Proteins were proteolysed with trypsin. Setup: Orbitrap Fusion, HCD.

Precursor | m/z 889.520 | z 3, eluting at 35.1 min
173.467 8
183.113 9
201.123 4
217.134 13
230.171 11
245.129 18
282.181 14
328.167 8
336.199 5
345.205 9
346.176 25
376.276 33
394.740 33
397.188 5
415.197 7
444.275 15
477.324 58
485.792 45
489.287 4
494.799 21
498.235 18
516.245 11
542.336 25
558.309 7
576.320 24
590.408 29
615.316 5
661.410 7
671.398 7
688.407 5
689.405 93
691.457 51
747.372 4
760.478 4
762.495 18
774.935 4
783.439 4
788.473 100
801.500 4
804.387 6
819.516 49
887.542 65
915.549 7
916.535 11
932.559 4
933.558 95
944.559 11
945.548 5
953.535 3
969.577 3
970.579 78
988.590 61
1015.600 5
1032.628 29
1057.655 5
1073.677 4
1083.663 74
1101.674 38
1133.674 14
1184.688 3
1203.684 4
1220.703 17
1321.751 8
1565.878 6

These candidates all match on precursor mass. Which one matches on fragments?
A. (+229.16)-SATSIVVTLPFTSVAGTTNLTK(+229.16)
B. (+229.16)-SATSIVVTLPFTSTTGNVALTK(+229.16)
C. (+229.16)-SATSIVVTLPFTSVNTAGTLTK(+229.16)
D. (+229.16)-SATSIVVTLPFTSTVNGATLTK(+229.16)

Pick D, (+229.16)-SATSIVVTLPFTSTVNGATLTK(+229.16). The b and y ion matches total 15 for A, 16 for B, 17 for C and 20 for D.

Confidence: 99%
Assigned peaks: 788.473: b6 | 933.558: y7 | 689.405: b5 | 970.579: b8-H2O | 1083.663: b9-H2O | 887.542: b7 | 988.590: b8 | 477.324: y2 | 691.457: y4 | 819.516: y6 | 1101.674: b9 | 376.276: y1 | 590.408: y3 | 1032.628: y8 | 346.176: int PFT | 576.320: b4 | 245.129: int PF | 762.495: y5 | 1220.703: y10 | 1133.674: y9 | 217.134: int PF-CO | 230.171: intact tag | 916.535: y7-NH3 | 183.113: int SI-H2O | 328.167: int PFT-H2O | 1321.751: y11 | 558.309: b4-H2O | 915.549: y7-H2O | 661.410: a5 | 671.398: b5-H2O | 1565.878: y13 | 1015.600: y8-NH3 | 1203.684: y10-NH3 | 783.439: y13++ | 774.935: y13-NH3++ | 489.287: b3 | 760.478: a6 | 1073.677: a9 | 801.500: y6-H2O | 201.123: int SI